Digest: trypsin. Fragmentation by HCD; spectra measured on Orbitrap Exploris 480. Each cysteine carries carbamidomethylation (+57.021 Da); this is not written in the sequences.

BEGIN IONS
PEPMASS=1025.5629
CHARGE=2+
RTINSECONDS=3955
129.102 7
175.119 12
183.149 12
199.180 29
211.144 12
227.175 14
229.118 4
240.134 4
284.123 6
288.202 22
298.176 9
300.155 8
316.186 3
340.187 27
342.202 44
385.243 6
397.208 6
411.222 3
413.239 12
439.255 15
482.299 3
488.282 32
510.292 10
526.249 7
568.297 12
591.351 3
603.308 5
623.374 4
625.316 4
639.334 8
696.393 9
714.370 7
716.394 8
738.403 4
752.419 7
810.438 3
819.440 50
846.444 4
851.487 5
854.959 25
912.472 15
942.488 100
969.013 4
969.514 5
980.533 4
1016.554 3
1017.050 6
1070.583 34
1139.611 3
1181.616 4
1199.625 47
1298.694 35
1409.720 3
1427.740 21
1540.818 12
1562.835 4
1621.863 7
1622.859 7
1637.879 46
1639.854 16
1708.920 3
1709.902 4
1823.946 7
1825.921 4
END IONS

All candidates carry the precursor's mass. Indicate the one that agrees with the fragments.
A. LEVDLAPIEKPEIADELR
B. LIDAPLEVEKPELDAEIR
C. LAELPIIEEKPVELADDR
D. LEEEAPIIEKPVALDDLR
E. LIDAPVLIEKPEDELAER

Candidate B.

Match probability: 90%
Identified fragments: y1 175.12 | PL-CO internal 183.15 | a2 199.18 | PL internal 211.14 | b2 227.18 | ID internal 229.12 | DAP internal 284.12 | y2 288.20 | IDA internal 300.16 | PLE internal 340.19 | b3 342.20 | a4 385.24 | IDAP internal 397.21 | APLE internal 411.22 | b4 413.24 | PLEV internal 439.26 | a5 482.30 | y4 488.28 | b5 510.29 | PELDA internal 526.25 | PLEVE internal 568.30 | y5 603.31 | b6 623.37 | PLEVEK internal 696.39 | y12 2+ 714.37 | y6 716.39 | b7 752.42 | y14-H2O 2+ 810.44 | y14 2+ 819.44 | y15-NH3 2+ 846.44 | b8 851.49 | y15 2+ 854.96 | y16 2+ 912.47 | y8 942.49 | y17 2+ 969.01 | y17 2+ isotope 969.51 | b9 980.53 | precursor-H2O 2+ 1016.55 | precursor-NH3 2+ 1017.05 | y9 1070.58 | y10-H2O 1181.62 | y10 1199.63 | y11 1298.69 | y12-H2O 1409.72 | y12 1427.74 | y13 1540.82 | b14 1562.84 | y14 1637.88 | y15 1708.92 | y16 1823.95